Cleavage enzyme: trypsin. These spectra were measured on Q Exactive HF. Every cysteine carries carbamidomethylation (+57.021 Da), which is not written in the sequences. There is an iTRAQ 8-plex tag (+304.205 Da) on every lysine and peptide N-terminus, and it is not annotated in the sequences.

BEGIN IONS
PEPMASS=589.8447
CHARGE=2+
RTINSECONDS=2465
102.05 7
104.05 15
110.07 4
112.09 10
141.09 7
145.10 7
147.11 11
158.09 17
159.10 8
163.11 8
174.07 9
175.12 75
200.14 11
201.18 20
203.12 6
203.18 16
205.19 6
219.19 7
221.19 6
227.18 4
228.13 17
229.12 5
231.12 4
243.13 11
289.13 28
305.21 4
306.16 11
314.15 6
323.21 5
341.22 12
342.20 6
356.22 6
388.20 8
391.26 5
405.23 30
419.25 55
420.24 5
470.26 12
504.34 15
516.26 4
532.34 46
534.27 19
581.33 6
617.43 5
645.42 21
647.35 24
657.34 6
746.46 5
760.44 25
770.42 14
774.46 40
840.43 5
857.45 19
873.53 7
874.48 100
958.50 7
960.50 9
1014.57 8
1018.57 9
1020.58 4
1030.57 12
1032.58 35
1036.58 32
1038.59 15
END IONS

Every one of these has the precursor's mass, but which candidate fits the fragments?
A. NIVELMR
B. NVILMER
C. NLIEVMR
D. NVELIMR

Choice C (NLIEVMR).

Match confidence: confident
Explained peaks: y1 (175.12) | y2 (306.16) | y3 (405.23) | y4 (534.27) | y5 (647.35) | y6 (760.44) | b1 (419.25) | b2 (532.34) | b3 (645.42) | b4 (774.46) | b5 (873.53) | y1-NH3 (158.09) | y2-NH3 (289.13) | y3-NH3 (388.20) | y4-H2O (516.26) | a1 (391.26) | a2 (504.34) | a3 (617.43) | precursor-NH3²⁺ (581.33) | int(VM-CO) (203.12) | int(LI) (227.18) | int(EV) (229.12) | int(VM) (231.12) | int(IE) (243.13) | int(IEV) (342.20) | int(LIE) (356.22) | E immonium (102.05) | M immonium (104.05) | R-NH3 immonium (112.09)